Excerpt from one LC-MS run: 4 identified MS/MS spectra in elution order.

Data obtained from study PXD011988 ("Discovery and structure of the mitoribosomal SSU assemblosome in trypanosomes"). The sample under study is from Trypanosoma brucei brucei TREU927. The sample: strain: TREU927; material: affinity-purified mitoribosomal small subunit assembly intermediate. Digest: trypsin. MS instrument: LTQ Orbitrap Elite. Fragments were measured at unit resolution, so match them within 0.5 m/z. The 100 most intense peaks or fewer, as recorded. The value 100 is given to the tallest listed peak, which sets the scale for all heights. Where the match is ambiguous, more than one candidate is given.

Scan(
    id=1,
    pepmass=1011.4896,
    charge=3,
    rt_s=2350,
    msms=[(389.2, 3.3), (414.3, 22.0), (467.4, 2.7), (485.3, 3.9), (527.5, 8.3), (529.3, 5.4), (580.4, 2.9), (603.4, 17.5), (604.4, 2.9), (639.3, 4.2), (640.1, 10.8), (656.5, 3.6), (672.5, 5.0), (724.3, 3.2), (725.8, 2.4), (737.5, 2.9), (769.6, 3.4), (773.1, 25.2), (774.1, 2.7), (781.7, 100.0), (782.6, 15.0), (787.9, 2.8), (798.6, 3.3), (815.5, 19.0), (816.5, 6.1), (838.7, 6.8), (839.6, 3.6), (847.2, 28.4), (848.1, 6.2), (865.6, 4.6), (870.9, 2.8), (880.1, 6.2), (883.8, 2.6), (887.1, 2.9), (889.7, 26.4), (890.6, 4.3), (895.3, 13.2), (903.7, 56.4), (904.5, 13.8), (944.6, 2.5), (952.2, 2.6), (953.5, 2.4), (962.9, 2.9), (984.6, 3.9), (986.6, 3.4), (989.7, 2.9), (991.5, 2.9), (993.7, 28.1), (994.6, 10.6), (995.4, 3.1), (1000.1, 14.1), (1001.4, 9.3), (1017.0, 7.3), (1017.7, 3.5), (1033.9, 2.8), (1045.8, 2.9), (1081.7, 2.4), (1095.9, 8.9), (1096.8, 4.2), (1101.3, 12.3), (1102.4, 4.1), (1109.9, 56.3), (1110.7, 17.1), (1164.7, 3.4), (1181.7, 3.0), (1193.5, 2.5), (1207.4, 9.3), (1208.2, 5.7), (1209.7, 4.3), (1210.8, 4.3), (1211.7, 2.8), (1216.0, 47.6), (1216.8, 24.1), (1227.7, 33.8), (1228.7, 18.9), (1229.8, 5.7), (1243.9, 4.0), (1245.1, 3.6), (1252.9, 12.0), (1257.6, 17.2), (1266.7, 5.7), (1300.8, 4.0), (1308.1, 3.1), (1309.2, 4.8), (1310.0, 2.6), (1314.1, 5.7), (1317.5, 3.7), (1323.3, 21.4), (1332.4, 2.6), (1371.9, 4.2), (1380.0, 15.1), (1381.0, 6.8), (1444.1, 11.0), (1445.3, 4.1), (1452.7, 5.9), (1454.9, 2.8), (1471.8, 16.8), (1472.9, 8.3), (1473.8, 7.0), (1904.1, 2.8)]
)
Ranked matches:
#1 NREEPARLPTNPADMIPEGEPDTLNQK (90%)
Fragment ions: 389.2 (y3); 529.3 (b4); 603.4 (y5); 604.4 (y5 iso1); 640.1 (b11++); 781.7 (b14++); 798.6 (y7-NH3); 815.5 (y7); 816.5 (y7 iso1); 847.2 (b15++); 903.7 (b16++); 944.6 (y8); 952.2 (b17++); 984.6 (y9-NH3); 1001.4 (y9); 1109.9 (b20++); 1164.7 (b10); 1209.7 (y11-H2O); 1216.0 (b22++); 1227.7 (y11); 1228.7 (y11 iso1); 1252.9 (y23++); 1257.6 (b23-H2O++ or b23-NH3++); 1317.5 (y24++); 1380.0 (b25++); 1444.1 (b26++); 1471.8 (y13); 1472.9 (y13 iso1)

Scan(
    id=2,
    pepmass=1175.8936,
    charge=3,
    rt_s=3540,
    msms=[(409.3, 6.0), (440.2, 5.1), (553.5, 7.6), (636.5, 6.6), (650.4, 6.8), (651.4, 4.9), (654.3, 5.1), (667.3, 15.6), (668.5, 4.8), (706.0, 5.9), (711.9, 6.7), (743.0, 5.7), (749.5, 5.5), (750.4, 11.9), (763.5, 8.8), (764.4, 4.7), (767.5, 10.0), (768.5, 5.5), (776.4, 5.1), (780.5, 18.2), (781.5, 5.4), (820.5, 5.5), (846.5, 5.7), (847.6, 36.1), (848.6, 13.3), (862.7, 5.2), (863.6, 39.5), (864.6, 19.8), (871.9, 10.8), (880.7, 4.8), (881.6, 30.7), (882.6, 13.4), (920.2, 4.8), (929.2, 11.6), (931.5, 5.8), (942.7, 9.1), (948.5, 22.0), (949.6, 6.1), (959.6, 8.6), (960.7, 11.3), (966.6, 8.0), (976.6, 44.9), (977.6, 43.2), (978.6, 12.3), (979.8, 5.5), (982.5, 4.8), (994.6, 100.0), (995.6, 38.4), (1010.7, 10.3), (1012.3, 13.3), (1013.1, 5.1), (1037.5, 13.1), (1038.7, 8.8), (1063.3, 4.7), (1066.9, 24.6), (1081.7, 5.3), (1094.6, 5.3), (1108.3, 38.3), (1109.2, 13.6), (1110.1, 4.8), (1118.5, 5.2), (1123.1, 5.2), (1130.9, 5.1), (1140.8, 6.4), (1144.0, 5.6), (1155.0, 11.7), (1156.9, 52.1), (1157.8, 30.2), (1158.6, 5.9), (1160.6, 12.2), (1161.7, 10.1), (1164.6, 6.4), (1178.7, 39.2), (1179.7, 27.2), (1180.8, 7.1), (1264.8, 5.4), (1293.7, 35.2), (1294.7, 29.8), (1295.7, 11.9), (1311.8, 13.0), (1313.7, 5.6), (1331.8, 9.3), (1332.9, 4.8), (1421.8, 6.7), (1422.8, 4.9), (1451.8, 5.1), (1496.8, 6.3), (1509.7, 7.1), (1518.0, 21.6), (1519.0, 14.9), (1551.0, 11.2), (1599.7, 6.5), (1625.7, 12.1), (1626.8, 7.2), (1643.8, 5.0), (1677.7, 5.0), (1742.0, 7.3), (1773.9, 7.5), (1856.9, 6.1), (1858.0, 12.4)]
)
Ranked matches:
#1 QAEYPPVGRPTDAMEFGEEKDPSFPLVESFR (90%)
Fragment ions: 409.3 (y3); 750.4 (y6); 767.5 (b7-H2O); 768.5 (b7-H2O iso1); 847.6 (y7); 848.6 (y7 iso1); 942.7 (y16++); 976.6 (y8-H2O); 994.6 (y8); 995.6 (y8 iso1); 1012.3 (y27+++); 1066.9 (y28+++); 1081.7 (y9); 1108.3 (y19++); 1160.6 (y10-H2O); 1161.7 (y10-H2O iso1); 1178.7 (y10); 1179.7 (y10 iso1); 1264.8 (y22++); 1293.7 (y11); 1311.8 (b12); 1421.8 (y12); 1422.8 (y12 iso1); 1518.0 (y27++); 1551.0 (y13); 1625.7 (b15-NH3); 1626.8 (b15-NH3 iso1)

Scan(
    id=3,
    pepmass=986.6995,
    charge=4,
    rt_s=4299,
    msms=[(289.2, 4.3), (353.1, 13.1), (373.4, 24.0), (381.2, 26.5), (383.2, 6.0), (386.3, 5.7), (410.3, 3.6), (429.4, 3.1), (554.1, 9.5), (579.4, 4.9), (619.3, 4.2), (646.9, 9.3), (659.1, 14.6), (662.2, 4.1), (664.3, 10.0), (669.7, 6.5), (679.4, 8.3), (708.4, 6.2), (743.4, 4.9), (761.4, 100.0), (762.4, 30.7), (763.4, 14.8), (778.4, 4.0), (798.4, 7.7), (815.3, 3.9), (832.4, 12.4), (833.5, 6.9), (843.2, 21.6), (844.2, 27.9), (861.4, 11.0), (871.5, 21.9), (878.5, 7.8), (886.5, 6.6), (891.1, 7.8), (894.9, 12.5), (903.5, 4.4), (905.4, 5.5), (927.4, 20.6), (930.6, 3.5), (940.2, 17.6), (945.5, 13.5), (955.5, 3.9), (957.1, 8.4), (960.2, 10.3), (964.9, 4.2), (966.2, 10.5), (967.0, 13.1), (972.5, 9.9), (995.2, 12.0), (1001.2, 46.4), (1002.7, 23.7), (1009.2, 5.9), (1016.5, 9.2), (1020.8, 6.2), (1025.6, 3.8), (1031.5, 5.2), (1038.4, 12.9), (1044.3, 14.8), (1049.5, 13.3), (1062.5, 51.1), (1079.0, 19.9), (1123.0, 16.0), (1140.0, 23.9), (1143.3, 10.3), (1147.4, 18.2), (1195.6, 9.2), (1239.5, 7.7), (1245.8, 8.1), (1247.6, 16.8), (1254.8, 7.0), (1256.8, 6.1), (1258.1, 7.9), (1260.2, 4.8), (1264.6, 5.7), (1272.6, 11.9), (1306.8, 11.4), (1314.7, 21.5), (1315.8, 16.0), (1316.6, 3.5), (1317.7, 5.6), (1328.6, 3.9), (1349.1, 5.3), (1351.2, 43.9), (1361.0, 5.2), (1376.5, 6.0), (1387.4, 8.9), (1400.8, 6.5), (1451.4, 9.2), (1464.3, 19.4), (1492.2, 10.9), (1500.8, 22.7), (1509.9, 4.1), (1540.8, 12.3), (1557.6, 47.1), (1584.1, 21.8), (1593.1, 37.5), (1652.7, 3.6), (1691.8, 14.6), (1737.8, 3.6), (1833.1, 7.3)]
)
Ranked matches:
#1 FHDLVSNSMPWPPGTAPVSC(+57.02)EEMMLQGLAPGTC(+57.02)GGGR (90%)
Fragment ions: 289.2 (y3); 381.2 (y8++); 664.3 (y7); 743.4 (y8-H2O); 761.4 (y8); 762.4 (y8 iso1); 832.4 (y9); 833.5 (y9 iso1); 927.4 (y10-H2O); 945.5 (y10); 1002.7 (y11 or b19-NH3++); 1031.5 (b9); 1140.0 (y22++); 1258.1 (y25-H2O++); 1306.8 (y26-H2O++); 1314.7 (b11); 1351.2 (b24++); 1737.8 (b16)

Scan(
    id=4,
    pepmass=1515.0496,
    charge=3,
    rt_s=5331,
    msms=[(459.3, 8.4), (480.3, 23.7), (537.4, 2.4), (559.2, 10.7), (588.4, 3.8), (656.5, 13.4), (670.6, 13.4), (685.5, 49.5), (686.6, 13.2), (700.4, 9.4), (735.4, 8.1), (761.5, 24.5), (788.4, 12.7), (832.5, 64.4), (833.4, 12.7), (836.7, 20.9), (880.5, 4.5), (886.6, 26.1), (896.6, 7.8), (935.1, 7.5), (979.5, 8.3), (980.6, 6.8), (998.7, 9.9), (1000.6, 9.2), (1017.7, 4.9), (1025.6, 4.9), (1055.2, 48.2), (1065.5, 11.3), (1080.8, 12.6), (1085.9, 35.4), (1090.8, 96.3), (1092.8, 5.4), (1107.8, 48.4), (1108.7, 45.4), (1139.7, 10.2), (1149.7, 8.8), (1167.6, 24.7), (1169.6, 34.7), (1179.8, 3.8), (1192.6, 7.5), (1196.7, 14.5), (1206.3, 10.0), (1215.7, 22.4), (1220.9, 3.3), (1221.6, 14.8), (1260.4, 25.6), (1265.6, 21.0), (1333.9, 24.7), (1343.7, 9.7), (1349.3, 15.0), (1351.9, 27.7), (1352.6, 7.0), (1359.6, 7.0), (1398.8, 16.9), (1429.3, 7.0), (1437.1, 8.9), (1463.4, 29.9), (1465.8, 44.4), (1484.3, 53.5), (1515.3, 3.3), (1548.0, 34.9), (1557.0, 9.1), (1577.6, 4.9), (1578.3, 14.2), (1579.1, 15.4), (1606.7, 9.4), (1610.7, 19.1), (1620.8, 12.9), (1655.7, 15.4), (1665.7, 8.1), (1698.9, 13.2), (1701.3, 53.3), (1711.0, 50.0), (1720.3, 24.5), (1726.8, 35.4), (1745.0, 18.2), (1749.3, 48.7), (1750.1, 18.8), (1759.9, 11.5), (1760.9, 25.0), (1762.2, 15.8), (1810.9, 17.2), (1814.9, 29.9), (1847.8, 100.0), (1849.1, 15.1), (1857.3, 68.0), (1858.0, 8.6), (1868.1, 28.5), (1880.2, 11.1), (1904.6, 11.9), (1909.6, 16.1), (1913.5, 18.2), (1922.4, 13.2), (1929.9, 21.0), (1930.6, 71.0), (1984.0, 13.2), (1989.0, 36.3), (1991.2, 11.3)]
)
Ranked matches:
#1 TYSHPPQLTPTQLSFNDINSMYC(+57.02)VGNDELIQFFPEGLGGR (90%)
Fragment ions: 459.3 (y5); 588.4 (y6); 685.5 (y7); 686.6 (y7 iso1); 832.5 (y8); 833.4 (y8 iso1); 896.6 (a8); 979.5 (y9); 1025.6 (b9); 1107.8 (y10); 1220.9 (y11); 1333.9 (y12); 1351.9 (b12); 1698.9 (b15); 1749.3 (y16); 1759.9 (y31++); 1847.8 (y17 or b32-H2O++); 1929.9 (b33++); 1991.2 (y18-NH3)